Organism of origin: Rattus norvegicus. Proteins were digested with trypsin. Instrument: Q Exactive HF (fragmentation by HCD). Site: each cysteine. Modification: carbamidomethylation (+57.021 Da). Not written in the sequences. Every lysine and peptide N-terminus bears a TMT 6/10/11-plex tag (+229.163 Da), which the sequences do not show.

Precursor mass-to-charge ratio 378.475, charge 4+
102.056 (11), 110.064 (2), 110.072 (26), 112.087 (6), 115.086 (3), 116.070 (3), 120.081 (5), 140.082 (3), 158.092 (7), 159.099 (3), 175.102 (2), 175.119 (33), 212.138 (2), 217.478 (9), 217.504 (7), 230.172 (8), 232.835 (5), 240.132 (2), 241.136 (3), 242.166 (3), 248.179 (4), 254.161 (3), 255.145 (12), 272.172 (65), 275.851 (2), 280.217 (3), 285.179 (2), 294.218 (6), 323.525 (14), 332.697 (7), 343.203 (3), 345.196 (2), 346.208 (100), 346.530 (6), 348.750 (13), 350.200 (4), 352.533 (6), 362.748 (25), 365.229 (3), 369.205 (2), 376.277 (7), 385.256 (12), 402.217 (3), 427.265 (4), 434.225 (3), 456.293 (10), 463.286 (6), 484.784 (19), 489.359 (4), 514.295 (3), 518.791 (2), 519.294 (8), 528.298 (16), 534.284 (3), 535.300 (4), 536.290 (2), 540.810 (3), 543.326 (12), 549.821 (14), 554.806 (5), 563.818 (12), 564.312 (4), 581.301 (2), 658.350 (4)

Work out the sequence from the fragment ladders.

Precursor: m/z 378.475; charge: 4+; neutral mass: 1509.871 Da.

y series, read from the C-terminus, starting from water plus a proton (19.018):
y1 175.119: +156.101 = R
y2 272.172: +97.053 = P
y3 385.256: +113.084 = L/I
y4 456.293: +71.037 = A
y5 543.326: +87.033 = S
y6 658.350: +115.024 = D
Beyond the last y ion, up to the whole peptide (MH+): 852.53 = an unresolved gap

Reading, N- to C-terminus: <852.53>DSALPR (unresolved stretches are given as masses). Leu and Ile weigh the same, so both are written L.

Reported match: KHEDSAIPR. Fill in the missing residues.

(+229.16)-K(+229.16)HE weighs 852.522, for the gap of 852.53.
Whole peptide: calculated 1509.867 Da, measured 1509.871.

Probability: 99%
Fragment ions: 175.119 y1; 272.172 y2; 385.256 y3; 456.293 y4; 543.326 y5; 658.350 y6; 294.218 b1++; 362.748 b2++; 242.166 b2+++; 427.265 b3++; 285.179 b3+++; 484.784 b4++; 323.525 b4+++; 528.298 b5++; 352.533 b5+++; 563.818 b6++; 158.092 y1-NH3; 254.161 y2-H2O; 255.145 y2-NH3; 519.294 b5-H2O++; 554.806 b6-H2O++; 102.056 imm(E); 110.072 imm(H); 112.087 imm(R-NH3); 230.172 intact tag